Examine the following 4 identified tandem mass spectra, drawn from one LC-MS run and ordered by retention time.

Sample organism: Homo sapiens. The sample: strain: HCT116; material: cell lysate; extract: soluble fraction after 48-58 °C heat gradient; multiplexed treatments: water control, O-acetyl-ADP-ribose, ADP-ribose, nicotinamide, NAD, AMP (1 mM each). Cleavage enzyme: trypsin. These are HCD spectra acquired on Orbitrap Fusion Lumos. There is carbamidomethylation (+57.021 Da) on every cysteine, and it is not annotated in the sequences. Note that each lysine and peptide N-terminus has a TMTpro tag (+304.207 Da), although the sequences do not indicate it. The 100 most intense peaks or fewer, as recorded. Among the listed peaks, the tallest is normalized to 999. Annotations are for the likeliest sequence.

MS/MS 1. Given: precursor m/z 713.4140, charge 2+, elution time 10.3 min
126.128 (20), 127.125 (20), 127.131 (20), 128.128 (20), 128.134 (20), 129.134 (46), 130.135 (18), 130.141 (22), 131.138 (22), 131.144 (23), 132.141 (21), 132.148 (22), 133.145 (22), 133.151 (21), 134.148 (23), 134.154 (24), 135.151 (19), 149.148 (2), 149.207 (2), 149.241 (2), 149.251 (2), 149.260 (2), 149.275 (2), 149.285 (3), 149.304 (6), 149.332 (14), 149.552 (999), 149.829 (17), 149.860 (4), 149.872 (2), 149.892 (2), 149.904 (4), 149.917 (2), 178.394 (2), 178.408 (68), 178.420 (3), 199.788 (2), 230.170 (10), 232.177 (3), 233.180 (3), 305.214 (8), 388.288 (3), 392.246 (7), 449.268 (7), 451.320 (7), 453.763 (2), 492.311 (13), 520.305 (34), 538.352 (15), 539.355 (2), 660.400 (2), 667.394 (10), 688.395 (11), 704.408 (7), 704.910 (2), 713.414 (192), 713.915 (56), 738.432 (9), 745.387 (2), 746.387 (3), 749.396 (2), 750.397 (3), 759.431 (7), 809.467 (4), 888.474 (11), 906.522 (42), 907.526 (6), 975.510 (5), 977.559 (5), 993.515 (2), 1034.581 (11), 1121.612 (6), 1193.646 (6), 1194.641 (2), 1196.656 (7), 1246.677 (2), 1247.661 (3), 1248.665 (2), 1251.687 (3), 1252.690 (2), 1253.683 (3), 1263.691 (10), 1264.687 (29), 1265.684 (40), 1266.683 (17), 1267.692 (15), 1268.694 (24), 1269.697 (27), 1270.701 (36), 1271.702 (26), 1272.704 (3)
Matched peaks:
713.414 → p++
713.915 → p++ iso1
129.134 → tag reporter
906.522 → y6
520.305 → b3
134.154 → tag reporter
134.148 → tag reporter
131.144 → tag reporter
133.145 → tag reporter
130.141 → tag reporter
131.138 → tag reporter
132.148 → tag reporter
132.141 → tag reporter
133.151 → tag reporter
128.128 → tag reporter
128.134 → tag reporter
127.131 → tag reporter
126.128 → tag reporter
127.125 → tag reporter
135.151 → tag reporter
130.135 → tag reporter
538.352 → y2
492.311 → a3
888.474 → b7
1034.581 → y8
688.395 → b5
667.394 → y3
738.432 → y4
305.214 → cleaved tag
451.320 → y1
759.431 → b6
449.268 → b2
704.408 → p-H2O++
392.246 → b1
907.526 → y6 iso1
977.559 → y7
975.510 → b8
809.467 → y5
704.910 → p-H2O++ iso1
660.400 → a5
453.763 → y6++
539.355 → y2 iso1
Matches: {"SGAPAAESK": 0.90}
PTMs: only the fixed ones
Precursor error: +1.0 ppm
Intensity explained: 37%
Protein: 14 kDa phosphohistidine phosphatase (PHPT1, Q9NRX4)
Residues: 33-41
Order not shown by the fragments: none

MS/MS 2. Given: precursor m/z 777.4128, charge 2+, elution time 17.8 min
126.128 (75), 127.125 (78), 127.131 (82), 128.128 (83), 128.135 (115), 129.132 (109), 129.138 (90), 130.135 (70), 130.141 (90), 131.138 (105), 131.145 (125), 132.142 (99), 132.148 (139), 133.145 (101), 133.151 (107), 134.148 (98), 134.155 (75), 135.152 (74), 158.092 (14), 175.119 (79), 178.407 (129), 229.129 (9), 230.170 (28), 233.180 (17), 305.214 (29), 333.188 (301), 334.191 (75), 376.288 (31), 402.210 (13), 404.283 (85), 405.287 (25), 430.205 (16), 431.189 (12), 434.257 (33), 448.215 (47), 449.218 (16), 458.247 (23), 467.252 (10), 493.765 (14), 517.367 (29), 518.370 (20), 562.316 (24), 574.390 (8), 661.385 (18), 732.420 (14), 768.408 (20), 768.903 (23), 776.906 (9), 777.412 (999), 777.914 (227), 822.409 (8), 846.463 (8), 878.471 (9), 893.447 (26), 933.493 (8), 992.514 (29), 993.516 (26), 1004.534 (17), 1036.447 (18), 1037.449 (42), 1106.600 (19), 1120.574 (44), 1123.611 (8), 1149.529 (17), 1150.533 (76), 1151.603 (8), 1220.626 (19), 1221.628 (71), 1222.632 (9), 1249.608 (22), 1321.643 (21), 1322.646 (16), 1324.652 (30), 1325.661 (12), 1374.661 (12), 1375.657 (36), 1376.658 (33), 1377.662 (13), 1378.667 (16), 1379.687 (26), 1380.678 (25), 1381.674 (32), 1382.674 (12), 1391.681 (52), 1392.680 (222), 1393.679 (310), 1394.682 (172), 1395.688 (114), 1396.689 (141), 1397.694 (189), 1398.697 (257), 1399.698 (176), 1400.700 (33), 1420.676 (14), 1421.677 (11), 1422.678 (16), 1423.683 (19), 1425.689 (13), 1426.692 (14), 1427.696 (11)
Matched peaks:
777.412 → p++
777.914 → p++ iso1
132.148 → tag reporter
131.145 → tag reporter
128.135 → tag reporter
129.132 → tag reporter
133.151 → tag reporter
131.138 → tag reporter
133.145 → tag reporter
132.142 → tag reporter
134.148 → tag reporter
130.141 → tag reporter
129.138 → tag reporter
128.128 → tag reporter
127.131 → tag reporter
175.119 → y1
127.125 → tag reporter
126.128 → tag reporter
134.155 → tag reporter
135.152 → tag reporter
130.135 → tag reporter
1120.574 → y10
434.257 → b1
305.214 → cleaved tag
992.514 → y9
893.447 → y8
993.516 → y9 iso1
562.316 → b2
768.903 → p-NH3++
768.408 → p-H2O++
661.385 → b3
1004.534 → b7
732.420 → b4
158.092 → y1-NH3
933.493 → b6
846.463 → b5
822.409 → y7
1123.611 → a8
1151.603 → b8
Matches: {"EQVANSAFVER": 0.90}
PTMs: only the fixed ones
Precursor error: -3.8 ppm
Intensity explained: 51%
Order not shown by the fragments: V9-E10

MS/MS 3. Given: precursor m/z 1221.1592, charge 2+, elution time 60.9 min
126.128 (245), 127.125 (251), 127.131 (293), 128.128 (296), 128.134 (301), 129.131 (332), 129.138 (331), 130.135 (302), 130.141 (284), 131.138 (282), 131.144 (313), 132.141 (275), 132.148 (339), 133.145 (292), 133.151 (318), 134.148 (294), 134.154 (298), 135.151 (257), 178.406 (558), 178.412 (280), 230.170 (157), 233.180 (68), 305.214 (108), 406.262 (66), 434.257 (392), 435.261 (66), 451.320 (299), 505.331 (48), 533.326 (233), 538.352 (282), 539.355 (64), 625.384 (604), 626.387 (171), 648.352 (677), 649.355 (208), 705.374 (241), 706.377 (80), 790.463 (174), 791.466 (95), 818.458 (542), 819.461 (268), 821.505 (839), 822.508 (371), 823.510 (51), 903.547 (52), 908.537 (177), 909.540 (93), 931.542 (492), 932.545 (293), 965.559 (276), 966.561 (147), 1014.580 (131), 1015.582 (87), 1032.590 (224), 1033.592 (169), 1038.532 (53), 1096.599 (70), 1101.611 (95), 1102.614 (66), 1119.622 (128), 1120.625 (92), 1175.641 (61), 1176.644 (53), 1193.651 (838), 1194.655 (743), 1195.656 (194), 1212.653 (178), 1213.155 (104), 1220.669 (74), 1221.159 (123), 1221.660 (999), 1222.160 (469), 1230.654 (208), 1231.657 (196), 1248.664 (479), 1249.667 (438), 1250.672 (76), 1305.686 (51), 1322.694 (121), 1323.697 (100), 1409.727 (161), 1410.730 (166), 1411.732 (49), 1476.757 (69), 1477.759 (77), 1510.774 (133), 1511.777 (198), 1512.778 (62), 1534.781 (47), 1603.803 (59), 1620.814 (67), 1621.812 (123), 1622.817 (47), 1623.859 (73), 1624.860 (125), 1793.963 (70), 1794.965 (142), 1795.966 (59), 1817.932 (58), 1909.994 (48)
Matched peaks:
821.505 → y5
1193.651 → y9
1194.655 → y9 iso1
648.352 → b3
625.384 → y3
818.458 → b5
931.542 → b6
1248.664 → b9
1249.667 → b9 iso1
434.257 → b1
822.508 → y5 iso1
132.148 → tag reporter
129.131 → tag reporter
129.138 → tag reporter
133.151 → tag reporter
131.144 → tag reporter
130.135 → tag reporter
128.134 → tag reporter
451.320 → y1
134.154 → tag reporter
128.128 → tag reporter
134.148 → tag reporter
127.131 → tag reporter
932.545 → b6 iso1
133.145 → tag reporter
130.141 → tag reporter
131.138 → tag reporter
538.352 → y2
965.559 → y7
132.141 → tag reporter
819.461 → b5 iso1
135.151 → tag reporter
127.125 → tag reporter
126.128 → tag reporter
705.374 → b4
533.326 → b2
1032.590 → b7
649.355 → b3 iso1
1230.654 → b9-H2O
1511.777 → y12 iso1
1231.657 → b9-H2O iso1
1195.656 → y9 iso2
1212.653 → p-NH3++
908.537 → y6
790.463 → a5
626.387 → y3 iso1
1033.592 → b7 iso1
1410.730 → y11 iso1
1409.727 → y11
966.561 → y7 iso1
1794.965 → y15 iso1
1510.774 → y12
1014.580 → b7-H2O
1119.622 → b8
1624.860 → y13 iso1
1621.812 → b13 iso1
1221.159 → p++
1322.694 → y10
305.214 → cleaved tag
1213.155 → p-NH3++ iso1
1323.697 → y10 iso1
1101.611 → b8-H2O
791.466 → a5 iso1
909.540 → y6 iso1
1120.625 → b8 iso1
1015.582 → b7-H2O iso1
706.377 → b4 iso1
1477.759 → b11 iso1
1250.672 → b9 iso2
1220.669 → a9
1623.859 → y13
1096.599 → y8
1793.963 → y15
1476.757 → b11
1620.814 → b13
406.262 → a1
435.261 → b1 iso1
1102.614 → b8-H2O iso1
539.355 → y2 iso1
1512.778 → y12 iso2
1175.641 → y9-H2O
1795.966 → y15 iso2
1176.644 → y9-H2O iso1
903.547 → a6
823.510 → y5 iso2
1411.732 → y11 iso2
505.331 → a2
1622.817 → b13 iso2
Matches: {"EVDGLLTSEPMGSPVSSK": 0.99}
PTMs: only the fixed ones
Precursor error: +0.9 ppm
Intensity explained: 87%
Protein: Ataxin-2-like protein (ATXN2L, Q8WWM7)
Residues: 582-599
Order not shown by the fragments: P14-V15

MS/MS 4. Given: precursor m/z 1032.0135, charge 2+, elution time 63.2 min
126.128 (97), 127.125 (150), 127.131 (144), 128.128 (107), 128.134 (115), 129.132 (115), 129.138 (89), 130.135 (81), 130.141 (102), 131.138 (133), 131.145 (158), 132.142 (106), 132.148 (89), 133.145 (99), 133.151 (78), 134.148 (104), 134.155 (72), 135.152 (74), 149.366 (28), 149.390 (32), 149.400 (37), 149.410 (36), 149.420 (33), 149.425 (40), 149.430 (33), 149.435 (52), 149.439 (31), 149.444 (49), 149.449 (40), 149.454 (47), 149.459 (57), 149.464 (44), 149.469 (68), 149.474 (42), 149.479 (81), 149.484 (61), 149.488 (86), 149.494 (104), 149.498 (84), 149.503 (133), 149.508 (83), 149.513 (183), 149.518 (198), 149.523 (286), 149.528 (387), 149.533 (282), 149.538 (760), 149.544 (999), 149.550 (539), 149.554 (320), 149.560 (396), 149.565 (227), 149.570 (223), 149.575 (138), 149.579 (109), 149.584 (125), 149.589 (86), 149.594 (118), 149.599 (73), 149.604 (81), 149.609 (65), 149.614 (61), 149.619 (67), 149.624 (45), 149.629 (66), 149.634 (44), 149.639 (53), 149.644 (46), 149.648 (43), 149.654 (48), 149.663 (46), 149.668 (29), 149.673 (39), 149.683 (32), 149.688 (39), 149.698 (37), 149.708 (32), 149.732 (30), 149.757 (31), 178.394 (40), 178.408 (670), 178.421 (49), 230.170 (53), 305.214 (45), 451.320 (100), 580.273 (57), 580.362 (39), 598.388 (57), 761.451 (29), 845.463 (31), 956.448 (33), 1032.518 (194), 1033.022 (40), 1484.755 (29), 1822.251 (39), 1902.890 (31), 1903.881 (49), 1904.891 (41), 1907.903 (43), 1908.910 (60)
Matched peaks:
131.145 → tag reporter
127.125 → tag reporter
127.131 → tag reporter
131.138 → tag reporter
129.132 → tag reporter
128.134 → tag reporter
128.128 → tag reporter
132.142 → tag reporter
134.148 → tag reporter
130.141 → tag reporter
451.320 → y1
133.145 → tag reporter
126.128 → tag reporter
132.148 → tag reporter
129.138 → tag reporter
130.135 → tag reporter
133.151 → tag reporter
135.152 → tag reporter
134.155 → tag reporter
580.273 → b2
598.388 → y2
305.214 → cleaved tag
956.448 → b5
761.451 → y3
Matches: {"CDFTQMSQYFK": 0.90}
PTMs: only the fixed ones
Precursor error: -1.2 ppm
Intensity explained: 20%
Protein: DNA topoisomerase 1 (TOP1, P11387)
Residues: 300-310
Order not shown by the fragments: C1-D2, F3-Q5, M6-Q8